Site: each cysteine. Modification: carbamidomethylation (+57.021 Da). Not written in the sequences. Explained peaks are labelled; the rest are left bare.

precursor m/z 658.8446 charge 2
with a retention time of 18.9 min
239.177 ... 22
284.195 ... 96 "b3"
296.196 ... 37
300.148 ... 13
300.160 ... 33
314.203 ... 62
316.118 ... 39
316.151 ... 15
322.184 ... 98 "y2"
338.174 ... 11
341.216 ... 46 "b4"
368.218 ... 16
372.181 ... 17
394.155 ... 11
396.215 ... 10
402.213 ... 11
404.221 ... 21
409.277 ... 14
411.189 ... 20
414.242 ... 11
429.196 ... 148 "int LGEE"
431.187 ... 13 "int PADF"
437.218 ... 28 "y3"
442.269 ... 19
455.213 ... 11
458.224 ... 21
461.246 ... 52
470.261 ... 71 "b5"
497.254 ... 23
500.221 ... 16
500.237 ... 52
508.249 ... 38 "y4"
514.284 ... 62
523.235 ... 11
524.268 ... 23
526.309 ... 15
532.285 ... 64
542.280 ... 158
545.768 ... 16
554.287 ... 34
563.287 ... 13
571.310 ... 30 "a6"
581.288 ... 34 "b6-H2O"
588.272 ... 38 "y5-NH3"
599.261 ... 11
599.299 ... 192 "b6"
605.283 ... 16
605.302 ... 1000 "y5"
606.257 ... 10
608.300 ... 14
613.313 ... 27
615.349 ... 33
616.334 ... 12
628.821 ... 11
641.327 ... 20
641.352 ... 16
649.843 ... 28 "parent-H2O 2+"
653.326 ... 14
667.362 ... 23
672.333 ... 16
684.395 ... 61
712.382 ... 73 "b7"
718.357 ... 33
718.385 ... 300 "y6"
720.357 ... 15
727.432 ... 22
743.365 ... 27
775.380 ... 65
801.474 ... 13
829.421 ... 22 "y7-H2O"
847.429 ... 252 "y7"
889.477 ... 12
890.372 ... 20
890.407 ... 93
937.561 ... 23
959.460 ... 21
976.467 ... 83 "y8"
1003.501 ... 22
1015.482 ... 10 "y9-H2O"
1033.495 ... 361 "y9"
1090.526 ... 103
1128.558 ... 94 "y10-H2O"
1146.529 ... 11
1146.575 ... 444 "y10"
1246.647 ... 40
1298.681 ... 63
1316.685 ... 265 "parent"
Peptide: AVLGEELPADFR
P(correct): 0.99
PTMs: none
Elemental formula: C59H93N15O19
Calculated mass: 1315.6772 Da
Mass error: -1.9 ppm
Explained intensity: 67%
Cleavages seen: 9 of 11
From protein: Arginine--tRNA ligase (argS, B2UPU8)
Position in protein: 17-28
Observed mass: 1315.675 Da
Order not shown by the fragments: A1-V2, F11-R12

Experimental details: Derived from Akkermansia muciniphila ATCC BAA-835. The sample: strain: ATCC BAA-835; treatment: monoculture; medium: BHI base medium; material: cell pellet; time: 24 h. Protein cleavage by trypsin. Data acquired on timsTOF Pro.